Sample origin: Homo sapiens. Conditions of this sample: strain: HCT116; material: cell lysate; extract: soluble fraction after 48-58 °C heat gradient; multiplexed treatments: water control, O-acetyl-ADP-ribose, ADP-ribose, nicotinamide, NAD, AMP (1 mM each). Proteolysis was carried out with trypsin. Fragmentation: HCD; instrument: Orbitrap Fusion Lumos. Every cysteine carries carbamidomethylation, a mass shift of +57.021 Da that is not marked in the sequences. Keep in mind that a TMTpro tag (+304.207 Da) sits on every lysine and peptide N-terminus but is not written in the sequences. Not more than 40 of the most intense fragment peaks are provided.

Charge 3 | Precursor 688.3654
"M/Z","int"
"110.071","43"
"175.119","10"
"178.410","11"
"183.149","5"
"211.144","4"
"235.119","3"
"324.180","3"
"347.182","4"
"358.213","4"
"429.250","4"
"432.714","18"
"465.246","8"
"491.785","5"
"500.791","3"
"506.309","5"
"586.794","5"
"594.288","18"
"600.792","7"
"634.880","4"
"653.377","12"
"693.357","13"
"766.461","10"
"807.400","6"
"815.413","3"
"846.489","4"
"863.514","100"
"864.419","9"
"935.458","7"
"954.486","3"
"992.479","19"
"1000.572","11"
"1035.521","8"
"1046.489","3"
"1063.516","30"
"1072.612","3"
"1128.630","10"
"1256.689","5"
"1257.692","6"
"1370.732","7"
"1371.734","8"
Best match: CEVNGAGAHPLFAFLR
Estimated confidence: very high, 99%
Lower-ranked matches: none
Monoisotopic mass: 2062.0743 Da; Error: +0.0 ppm; Explained intensity: 87%; Measured neutral mass: 2062.074 Da
Peak assignments: 110.071 imm. H, 175.119 y1, 183.149 PL-28 internal, 211.144 PL internal, 235.119 HP internal, 358.213 PLF internal, 429.250 PLFA internal, 465.246 b1, 500.791 y8^2, 506.309 y4, 594.288 b2, 600.792 b9^2, 653.377 y5, 693.357 b3, 766.461 y6, 807.400 b4, 846.489 y7-17, 863.514 y7, 864.419 b5, 935.458 b6, 992.479 b7, 1000.572 y8, 1035.521 a8, 1046.489 b8-17, 1063.516 b8, 1128.630 y10, 1256.689 y12, 1257.692 y12 isotope, 1370.732 y13, 1371.734 y13 isotope